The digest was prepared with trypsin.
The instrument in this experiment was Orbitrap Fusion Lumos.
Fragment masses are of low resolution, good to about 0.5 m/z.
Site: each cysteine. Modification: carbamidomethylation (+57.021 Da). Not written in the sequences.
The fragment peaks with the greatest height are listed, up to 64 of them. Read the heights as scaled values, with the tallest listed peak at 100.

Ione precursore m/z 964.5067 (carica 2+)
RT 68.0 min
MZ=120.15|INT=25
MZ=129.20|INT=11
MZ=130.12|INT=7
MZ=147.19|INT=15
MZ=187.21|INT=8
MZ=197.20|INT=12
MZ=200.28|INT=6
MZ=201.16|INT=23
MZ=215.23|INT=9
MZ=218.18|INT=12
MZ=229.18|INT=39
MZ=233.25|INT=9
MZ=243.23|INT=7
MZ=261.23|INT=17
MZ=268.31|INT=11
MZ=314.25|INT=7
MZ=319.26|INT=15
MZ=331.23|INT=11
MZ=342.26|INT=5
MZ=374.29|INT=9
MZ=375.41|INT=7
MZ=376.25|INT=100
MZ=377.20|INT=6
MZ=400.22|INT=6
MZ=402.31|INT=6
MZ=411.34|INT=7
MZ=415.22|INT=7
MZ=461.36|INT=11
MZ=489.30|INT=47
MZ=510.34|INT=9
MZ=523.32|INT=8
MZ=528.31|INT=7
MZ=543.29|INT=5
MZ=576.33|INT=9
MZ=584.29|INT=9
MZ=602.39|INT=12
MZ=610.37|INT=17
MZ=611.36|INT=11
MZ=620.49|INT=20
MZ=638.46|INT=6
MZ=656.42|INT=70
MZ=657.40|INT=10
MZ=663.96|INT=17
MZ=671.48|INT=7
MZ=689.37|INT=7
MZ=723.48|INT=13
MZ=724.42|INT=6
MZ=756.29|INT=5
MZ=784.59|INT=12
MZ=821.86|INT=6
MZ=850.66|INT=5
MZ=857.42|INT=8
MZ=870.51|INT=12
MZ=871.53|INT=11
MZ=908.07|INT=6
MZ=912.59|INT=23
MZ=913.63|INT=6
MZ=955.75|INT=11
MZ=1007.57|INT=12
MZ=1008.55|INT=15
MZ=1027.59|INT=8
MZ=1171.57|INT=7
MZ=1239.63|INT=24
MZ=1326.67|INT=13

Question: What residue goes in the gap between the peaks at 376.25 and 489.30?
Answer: Taking the difference yields 113.05, in agreement with leucine or isoleucine (L/I), residue mass 113.08.

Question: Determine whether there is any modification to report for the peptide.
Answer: No, none.

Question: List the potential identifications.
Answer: DIFLLSPDDGAKPGQQVK (secure)

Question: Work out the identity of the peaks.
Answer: 147.19 y1, 374.29 y3, 656.42 y6, 784.59 y7, 912.59 y9, 1027.59 y10, 1239.63 y12, 620.49 y12++, 1326.67 y13, 663.96 y13++, 850.66 y16++, 229.18 b2, 376.25 b3, 489.30 b4, 602.39 b5, 689.37 b6, 129.20 y1-H2O, 638.46 y6-H2O, 584.29 b5-H2O, 671.48 b6-H2O, 201.16 a2, 461.36 a4, 955.75 parent-H2O++, 120.15 immonium F, 377.20 b3 M+1, 657.40 y6 M+1, 913.63 y9 M+1